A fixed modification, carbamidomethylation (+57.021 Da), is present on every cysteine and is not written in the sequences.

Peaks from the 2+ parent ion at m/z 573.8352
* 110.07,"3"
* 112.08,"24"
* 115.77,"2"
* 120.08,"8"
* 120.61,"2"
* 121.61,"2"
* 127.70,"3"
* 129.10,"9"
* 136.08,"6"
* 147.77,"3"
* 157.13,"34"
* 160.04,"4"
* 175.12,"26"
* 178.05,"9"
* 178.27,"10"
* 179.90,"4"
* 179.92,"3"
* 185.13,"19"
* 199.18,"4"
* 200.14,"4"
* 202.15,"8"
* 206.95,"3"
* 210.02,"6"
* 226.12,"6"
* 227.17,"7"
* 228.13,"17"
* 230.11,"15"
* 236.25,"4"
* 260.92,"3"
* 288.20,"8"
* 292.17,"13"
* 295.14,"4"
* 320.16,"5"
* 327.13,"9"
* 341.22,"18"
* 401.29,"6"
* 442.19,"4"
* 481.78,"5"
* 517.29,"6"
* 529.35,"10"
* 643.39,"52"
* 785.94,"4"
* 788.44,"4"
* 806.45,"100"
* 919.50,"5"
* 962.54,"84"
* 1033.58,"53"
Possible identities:
#1 LAK(+27.99)YNQLLR - 90%
PTMs: formylation on K3; Elemental formula: C52H87N15O14; Precursor mass error: +0.1 ppm; Share of listed intensity explained: 74%; Bonds covered: 8 of 8; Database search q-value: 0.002; Protein match: Alpha-enolase (ENO1, P06733); Protein positions: 404-412; Species: Homo sapiens; Observed mass: 1145.656 Da; Residues whose order the peaks leave open: none
Peak assignments: 136.08 imm. Y | 157.13 a2 | 175.12 y1 | 185.13 b2 | 199.18 int(LL-CO) | 200.14 int(AK(+27.99)-CO) | 227.17 int(LL) | 228.13 int(AK(+27.99)) | 288.20 y2 | 292.17 int(K(+27.99)Y-CO) | 320.16 int(K(+27.99)Y) | 341.22 b3 | 401.29 y3 | 481.78 y7(2+) | 517.29 y8(2+) | 529.35 y4 | 643.39 y5 | 806.45 y6 | 962.54 y7 | 1033.58 y8

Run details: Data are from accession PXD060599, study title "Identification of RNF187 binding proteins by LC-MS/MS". The specimen is from Homo sapiens. Sample details: strain: human spermatogonial stem cell line; material: cell lysate immunoprecipitate; treatment: Flag-RNF187 bait (anti-Flag IP); genotype: overexpression of Flag-RNF187; medium: DMEM/F-12 with 10% FBS; extract: anti-Flag immunoprecipitation, in-gel tryptic digest. The protease here was trypsin. Mass spectrometer: Orbitrap Fusion Lumos. Where isotope peaks gave a fragment's charge, it was converted to its singly charged m/z.